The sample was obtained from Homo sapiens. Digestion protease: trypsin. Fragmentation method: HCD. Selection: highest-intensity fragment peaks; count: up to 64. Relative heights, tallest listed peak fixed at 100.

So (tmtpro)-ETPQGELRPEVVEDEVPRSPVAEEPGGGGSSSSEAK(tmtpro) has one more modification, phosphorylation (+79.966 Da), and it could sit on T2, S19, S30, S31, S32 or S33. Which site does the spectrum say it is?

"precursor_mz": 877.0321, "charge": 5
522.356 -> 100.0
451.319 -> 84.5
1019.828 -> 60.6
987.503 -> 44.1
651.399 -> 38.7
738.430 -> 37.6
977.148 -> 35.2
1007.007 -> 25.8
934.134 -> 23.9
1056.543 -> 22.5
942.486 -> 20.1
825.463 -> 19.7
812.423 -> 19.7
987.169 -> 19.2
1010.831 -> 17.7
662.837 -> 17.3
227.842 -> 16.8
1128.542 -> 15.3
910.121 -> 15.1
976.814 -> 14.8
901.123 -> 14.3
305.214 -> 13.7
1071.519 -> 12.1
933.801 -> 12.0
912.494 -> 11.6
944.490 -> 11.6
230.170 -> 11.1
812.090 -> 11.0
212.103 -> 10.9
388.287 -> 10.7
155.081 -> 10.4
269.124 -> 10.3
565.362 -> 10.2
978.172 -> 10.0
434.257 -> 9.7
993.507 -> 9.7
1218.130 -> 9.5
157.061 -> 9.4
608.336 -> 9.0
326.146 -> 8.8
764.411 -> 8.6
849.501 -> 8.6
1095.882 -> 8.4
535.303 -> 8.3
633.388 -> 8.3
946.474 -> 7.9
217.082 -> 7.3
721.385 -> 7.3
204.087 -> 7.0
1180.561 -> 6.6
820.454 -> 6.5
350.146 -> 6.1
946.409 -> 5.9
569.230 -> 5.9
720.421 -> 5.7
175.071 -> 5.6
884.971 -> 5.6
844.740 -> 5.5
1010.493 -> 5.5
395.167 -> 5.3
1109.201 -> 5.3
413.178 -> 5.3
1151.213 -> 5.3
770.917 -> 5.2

Agreement with y12++ at 662.837, b21+++ at 910.121 and b24+++ at 1019.828 is found for S19 but not for S30. The ion evidence from y12++ at 662.837, b21+++ at 910.121 and b24+++ at 1019.828 matches a modified S19 and not a modification on S31. S19 accounts for y12++ at 662.837, y5 at 825.463 and b24+++ at 1019.828, which S32 cannot do. Result: site S19, (tmtpro)-ETPQGELRPEVVEDEVPRS(ph)PVAEEPGGGGSSSSEAK(tmtpro).

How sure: 0.90
Alternatives: (tmtpro)-ETPQGELRPEVVEDEVPRSPVAEEPGGGGS(ph)SSSEAK(tmtpro): 0.05
Annotated peaks (top candidate):
y1: 451.319
y2: 522.356
y3: 651.399
y4: 738.430
y5: 825.463
y6: 912.494
y8: 1056.543
y12++: 662.837
b1: 434.257
b2: 535.303
b6: 946.474
b8++: 608.336
b10++: 721.385
b11++: 770.917
b12++: 820.454
b13++: 884.971
b14++: 942.486
b15++: 1007.007
b19+++: 844.740
b21+++: 910.121
b22+++: 933.801
b23+++: 976.814
b24+++: 1019.828
b28+++: 1109.201
y3-H2O: 633.388
y4-H2O: 720.421
internal PG: 155.081
internal SS-H2O: 157.061
internal SS: 175.071
internal PGG: 212.103
internal SE: 217.082
internal PGGG: 269.124
internal PGGGG: 326.146
internal PGGGGS: 413.178
intact tag: 305.214
b22+++ isotope: 934.134
b23+++ isotope: 977.148